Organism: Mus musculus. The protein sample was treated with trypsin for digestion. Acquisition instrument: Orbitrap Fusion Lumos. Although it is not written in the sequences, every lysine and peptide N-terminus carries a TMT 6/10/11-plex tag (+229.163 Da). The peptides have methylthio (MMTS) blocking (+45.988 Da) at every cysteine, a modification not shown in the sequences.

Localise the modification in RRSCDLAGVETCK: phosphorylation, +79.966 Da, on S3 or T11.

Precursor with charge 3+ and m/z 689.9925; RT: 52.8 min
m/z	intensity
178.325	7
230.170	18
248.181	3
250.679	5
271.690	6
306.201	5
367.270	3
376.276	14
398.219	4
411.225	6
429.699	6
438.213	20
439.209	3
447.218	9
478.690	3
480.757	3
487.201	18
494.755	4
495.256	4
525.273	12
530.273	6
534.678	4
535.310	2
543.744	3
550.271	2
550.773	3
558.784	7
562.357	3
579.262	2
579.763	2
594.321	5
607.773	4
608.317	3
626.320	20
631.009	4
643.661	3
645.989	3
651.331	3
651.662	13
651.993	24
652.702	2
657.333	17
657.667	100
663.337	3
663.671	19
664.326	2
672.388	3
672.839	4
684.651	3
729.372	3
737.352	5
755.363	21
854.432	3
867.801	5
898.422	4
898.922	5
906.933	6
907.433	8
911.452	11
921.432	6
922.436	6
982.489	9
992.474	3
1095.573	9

S3 is the site: RRS(ph)CDLAGVETCK. It is S3, and not T11, that fits y3 at 626.320, y4 at 755.363 and y6 at 911.452.

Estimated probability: 99%
Matched peaks:
755.363	y4
626.320	y3
438.213	b5-H3PO4^2
487.201	b5^2
230.170	intact tag
657.333	precursor-H3PO4^3
376.276	y1
525.273	y2
911.452	y6
1095.573	y8
982.489	y7
558.784	b8-H3PO4^2
530.273	b7-H3PO4^2
271.690	b2^2
306.201	b3-H3PO4^2
737.352	y4-H2O
607.773	b8^2
672.839	b10-H3PO4^2
495.256	b6-H3PO4^2+i
494.755	b6-H3PO4^2
854.432	y5
543.744	b6^2
478.690	b5-NH3^2
579.763	b7^2+i
579.262	b7^2